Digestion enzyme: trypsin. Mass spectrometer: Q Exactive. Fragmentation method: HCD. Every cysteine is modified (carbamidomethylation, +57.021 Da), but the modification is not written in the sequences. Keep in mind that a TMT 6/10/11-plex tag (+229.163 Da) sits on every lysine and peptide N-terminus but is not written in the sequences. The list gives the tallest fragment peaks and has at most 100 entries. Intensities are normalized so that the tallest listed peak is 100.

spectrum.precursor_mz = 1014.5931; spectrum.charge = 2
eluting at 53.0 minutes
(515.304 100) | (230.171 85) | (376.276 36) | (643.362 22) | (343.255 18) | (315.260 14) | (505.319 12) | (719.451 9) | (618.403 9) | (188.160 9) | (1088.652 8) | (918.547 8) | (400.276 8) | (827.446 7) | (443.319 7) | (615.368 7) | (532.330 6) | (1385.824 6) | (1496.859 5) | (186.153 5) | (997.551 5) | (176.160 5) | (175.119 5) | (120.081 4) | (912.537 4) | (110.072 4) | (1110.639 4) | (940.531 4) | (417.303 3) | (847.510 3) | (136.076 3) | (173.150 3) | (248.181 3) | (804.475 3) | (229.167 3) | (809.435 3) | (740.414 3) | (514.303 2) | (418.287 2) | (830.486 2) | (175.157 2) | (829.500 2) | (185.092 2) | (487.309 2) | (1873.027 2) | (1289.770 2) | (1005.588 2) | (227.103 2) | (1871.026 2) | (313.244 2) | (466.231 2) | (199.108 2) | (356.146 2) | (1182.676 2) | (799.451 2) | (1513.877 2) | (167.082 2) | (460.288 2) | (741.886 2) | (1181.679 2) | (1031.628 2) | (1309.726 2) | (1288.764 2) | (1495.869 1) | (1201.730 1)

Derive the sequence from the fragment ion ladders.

Precursor m/z = 1014.5931, charge = 2+, neutral mass = 2027.172 Da.

With water plus a proton (19.018) as the starting point, the y ladder from the C-terminus reads:
y1 376.276: +357.258 = K(+229.16)
y2 505.319: +129.043 = E
y3 618.403: +113.084 = L/I
y4 719.451: +101.048 = T
y5 847.510: +128.059 = Q
y6 918.547: +71.037 = A
y7 1031.628: +113.081 = L/I
y8 1088.652: +57.024 = G
y9 1201.730: +113.078 = L/I
y10 1288.764: +87.034 = S
y11 1385.824: +97.060 = P
y12 1513.877: +128.053 = Q
The whole peptide (MH+) lies 514.30 above the last y ion, matching perhaps E + R, or V + W, after taking off the terminal +229.16 (order unknown)

b series | from N-terminus | start H+ (1.007):
b1 343.255: +342.248 = L/I with the terminal +229.16
b2 400.276: +57.021 = G
b3 515.304: +115.028 = D
b4 643.362: +128.058 = Q
b5 740.414: +97.052 = P
b6 827.446: +87.032 = S
b7 940.531: +113.085 = L/I
b8 997.551: +57.020 = G
b9 1110.639: +113.088 = L/I
b10 1181.679: +71.040 = A
b11 1309.726: +128.047 = Q

The peptide assignment is LGDQPSIGLAQTLEK, for which the calculated mass is 2027.167 Da. These steps cannot tell L from I.

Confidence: 0.99
Fragment matches: int(PS-H2O) = 167.08, int(PS) = 185.09, tag ion = 230.17, a1 = 315.26, b1 = 343.26, y1 = 376.28, b2 = 400.28, a3 = 487.31, y2 = 505.32, b3 = 515.30, a4 = 615.37, y3 = 618.40, b4 = 643.36, y4 = 719.45, b5 = 740.41, a6 = 799.45, b6-H2O = 809.44, b6 = 827.45, y5-H2O = 829.50, y5-NH3 = 830.49, y5 = 847.51, a7 = 912.54, y6 = 918.55, b7 = 940.53, b8 = 997.55, prec-H2O 2+ = 1005.59, y7 = 1031.63, y8 = 1088.65, b9 = 1110.64, b10 = 1181.68, b10 13C = 1182.68, y9 = 1201.73, y10 = 1288.76, y10 13C = 1289.77, b11 = 1309.73, y11 = 1385.82, y12-H2O = 1495.87, y12-NH3 = 1496.86, y12 = 1513.88